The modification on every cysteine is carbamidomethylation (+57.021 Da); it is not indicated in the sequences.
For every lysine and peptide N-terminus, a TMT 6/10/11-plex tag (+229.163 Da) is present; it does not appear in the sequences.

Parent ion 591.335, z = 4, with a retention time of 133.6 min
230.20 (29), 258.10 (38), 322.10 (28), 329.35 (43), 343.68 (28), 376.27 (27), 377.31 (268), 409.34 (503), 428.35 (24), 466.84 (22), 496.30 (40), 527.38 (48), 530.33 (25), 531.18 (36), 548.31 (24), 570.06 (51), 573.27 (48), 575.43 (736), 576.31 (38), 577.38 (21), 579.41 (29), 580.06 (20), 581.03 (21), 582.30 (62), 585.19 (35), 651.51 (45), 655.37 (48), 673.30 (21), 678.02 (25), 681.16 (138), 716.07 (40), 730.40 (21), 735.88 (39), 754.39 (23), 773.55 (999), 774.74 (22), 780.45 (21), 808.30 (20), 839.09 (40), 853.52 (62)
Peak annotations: 773.55 = b9²⁺; 409.34 = y6²⁺; 681.16 = b13³⁺; 651.51 = b7²⁺; 839.09 = y13²⁺; 716.07 = b8²⁺; 322.10 = y2; 548.31 = y4; 466.84 = y7²⁺
Assignment: KVPLYLEEDIRPEM(ox)R
Match confidence: 0.99
Mods: oxidation on M14
Theoretical neutral mass: 2361.3132 Da
Bonds covered: 6 of 14
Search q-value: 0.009
Protein match: Acyl-CoA desaturase 1 (Scd1, P07308)
Position in protein: 36-50

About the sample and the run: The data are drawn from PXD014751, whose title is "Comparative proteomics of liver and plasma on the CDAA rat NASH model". organism=Rattus norvegicus. Conditions of this sample: strain: Han Wistar (RjHan:WI); time: 12 weeks on diet; diet: CDAA and CSAA animals mixed in one TMT plex. The peptides result from digestion with trypsin. Instrument used: Orbitrap Fusion Lumos. Fragmentation used: CID. Fragment m/z values are accurate only to about 0.5.